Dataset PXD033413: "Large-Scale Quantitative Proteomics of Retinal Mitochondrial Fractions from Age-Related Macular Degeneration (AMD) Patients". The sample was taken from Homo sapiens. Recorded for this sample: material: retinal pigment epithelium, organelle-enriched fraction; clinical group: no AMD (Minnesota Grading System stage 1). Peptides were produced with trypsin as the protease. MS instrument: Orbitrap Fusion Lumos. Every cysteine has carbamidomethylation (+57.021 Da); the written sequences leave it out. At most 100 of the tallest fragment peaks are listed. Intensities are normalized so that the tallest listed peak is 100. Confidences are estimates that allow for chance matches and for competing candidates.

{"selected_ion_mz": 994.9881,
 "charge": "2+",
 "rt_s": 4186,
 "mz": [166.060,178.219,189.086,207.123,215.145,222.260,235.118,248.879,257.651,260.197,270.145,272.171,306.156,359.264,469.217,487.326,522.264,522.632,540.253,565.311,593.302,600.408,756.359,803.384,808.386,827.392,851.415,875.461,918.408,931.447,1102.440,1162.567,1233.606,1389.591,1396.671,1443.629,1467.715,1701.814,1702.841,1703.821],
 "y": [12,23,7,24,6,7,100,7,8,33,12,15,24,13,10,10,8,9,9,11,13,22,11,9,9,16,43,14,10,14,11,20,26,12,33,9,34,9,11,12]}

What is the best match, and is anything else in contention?
STVPHAYATADCDLGAVLK
ID confidence: 0.99
Also possible: none in contention

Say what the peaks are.
b(2) 189.086 | int(PH-CO) 207.123 | int(PH) 235.118 | y(2) 260.197 | b(3)-H2O 270.145 | int(PHA) 306.156 | y(3) 359.264 | int(PHAY) 469.217 | y(5) 487.326 | b(5) 522.264 | int(PHAYA) 540.253 | a(6) 565.311 | b(6) 593.302 | y(6) 600.408 | b(7) 756.359 | b(8) 827.392 | y(16)²⁺ 851.415 | y(8) 875.461 | y(11) 1162.567 | y(12) 1233.606 | b(13) 1389.591 | y(13) 1396.671 | y(14) 1467.715 | y(16) 1701.814

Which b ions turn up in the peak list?
b2, b5, b6, b7, b8 and b13.

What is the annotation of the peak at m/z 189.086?
The peak at m/z 189.086 is b(2): the first 2 residues (ST), charge 1+.

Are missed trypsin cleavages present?
No missed cleavages.